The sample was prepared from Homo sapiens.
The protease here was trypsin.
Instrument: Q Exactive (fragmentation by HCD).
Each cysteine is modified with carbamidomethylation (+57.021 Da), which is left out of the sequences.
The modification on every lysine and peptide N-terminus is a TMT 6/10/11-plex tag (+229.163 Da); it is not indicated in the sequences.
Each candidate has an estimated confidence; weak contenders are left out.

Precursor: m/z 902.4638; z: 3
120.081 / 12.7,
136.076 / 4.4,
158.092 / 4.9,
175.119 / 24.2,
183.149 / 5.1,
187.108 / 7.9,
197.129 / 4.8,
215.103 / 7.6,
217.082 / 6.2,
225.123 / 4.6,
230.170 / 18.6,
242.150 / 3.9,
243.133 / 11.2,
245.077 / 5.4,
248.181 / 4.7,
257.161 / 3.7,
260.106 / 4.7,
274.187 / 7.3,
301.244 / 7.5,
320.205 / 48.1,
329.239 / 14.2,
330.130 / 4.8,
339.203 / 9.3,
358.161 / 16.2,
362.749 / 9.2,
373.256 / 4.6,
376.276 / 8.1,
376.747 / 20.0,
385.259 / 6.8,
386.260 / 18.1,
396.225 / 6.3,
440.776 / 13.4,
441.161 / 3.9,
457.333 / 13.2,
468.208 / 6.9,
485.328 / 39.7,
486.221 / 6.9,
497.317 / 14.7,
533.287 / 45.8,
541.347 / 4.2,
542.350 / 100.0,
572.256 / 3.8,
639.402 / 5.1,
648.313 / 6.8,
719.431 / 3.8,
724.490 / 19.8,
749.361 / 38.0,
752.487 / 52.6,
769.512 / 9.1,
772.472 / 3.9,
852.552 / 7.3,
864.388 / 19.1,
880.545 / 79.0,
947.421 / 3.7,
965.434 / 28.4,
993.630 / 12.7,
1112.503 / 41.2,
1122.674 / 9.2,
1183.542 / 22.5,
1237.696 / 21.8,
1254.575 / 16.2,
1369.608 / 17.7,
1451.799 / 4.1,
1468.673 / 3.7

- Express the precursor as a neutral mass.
  Neutral mass = 3 × (m/z − 1.00728) = 2704.370 Da.

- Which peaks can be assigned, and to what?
  120.081: immonium F, 158.092: y1-NH3+, 175.119: y1+, 187.108: int. DV-CO, 215.103: int. DV, 217.082: int. TD, 225.123: int. LE-H2O, 230.170: whole tag, 242.150: int. LQ, 243.133: int. LE, 245.077: int. ED, 257.161: y2-NH3+, 260.106: int. CV, 274.187: y2+, 301.244: a1+, 329.239: b1+, 330.130: int. DVD, 339.203: int. PLQ, 358.161: int. LED, 373.256: y3+, 386.260: b2+, 396.225: int. GPLQ, 457.333: a3+, 485.328: b3+, 486.221: int. QLED, 533.287: y4+, 542.350: b4+, 639.402: b5+, 648.313: y5+, 724.490: a6+, 749.361: y6+, 752.487: b6+, 852.552: a7+, 864.388: y7+, 880.545: b7+, 947.421: y8-H2O+, 965.434: y8+, 993.630: b8+, 1112.503: y9+, 1122.674: b9+, 1183.542: y10+, 1237.696: b10+, 1254.575: y11+, 1369.608: y12+, 1451.799: b12+, 1468.673: y13+

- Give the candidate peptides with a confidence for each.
  1. VGVGPLQLEDVDAAFTDTDCVVR | high

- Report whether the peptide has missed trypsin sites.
  No.

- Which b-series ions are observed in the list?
  b1, b2, b3, b4, b5, b6, b7, b8, b9, b10 and b12.

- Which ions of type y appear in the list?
  y1, y2, y3, y4, y5, y6, y7, y8, y9, y10, y11, y12 and y13.

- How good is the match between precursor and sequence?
  The deviation from the calculated m/z of 902.4600 is +4.2 ppm.